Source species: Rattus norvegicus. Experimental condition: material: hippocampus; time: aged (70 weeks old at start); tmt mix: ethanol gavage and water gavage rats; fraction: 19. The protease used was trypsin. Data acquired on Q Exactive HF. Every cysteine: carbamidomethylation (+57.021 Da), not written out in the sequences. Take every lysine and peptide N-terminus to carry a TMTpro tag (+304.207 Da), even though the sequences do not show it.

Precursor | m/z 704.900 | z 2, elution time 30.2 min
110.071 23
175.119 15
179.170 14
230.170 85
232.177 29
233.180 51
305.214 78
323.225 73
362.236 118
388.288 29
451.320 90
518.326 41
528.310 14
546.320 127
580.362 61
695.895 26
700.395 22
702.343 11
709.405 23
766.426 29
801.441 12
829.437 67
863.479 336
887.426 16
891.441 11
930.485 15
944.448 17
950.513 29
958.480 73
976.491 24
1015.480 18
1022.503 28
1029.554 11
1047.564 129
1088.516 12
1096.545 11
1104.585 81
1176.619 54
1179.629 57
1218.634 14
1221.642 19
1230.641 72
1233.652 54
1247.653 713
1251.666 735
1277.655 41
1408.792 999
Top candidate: GPSPGEEK
How sure: firm
Modified residues: only the fixed ones
Chemical formula: C49[13C]14H103N11[15N]4O20
Matched intensity: 50%
Bond coverage: 7 of 7
Neutral mass: 1407.785 Da
Peaks accounted for: 451.320 -> y1+ | 580.362 -> y2+ | 709.405 -> y3+ | 766.426 -> y4+ | 863.479 -> y5+ | 950.513 -> y6+ | 1047.564 -> y7+ | 362.236 -> b1+ | 546.320 -> b3+ | 700.395 -> b5+ | 829.437 -> b6+ | 958.480 -> b7+ | 1029.554 -> y7-H2O+ | 528.310 -> b3-H2O+ | 518.326 -> a3+ | 801.441 -> a6+ | 930.485 -> a7+ | 695.895 -> precursor-H2O++ | 1408.792 -> precursor+ | 305.214 -> whole tag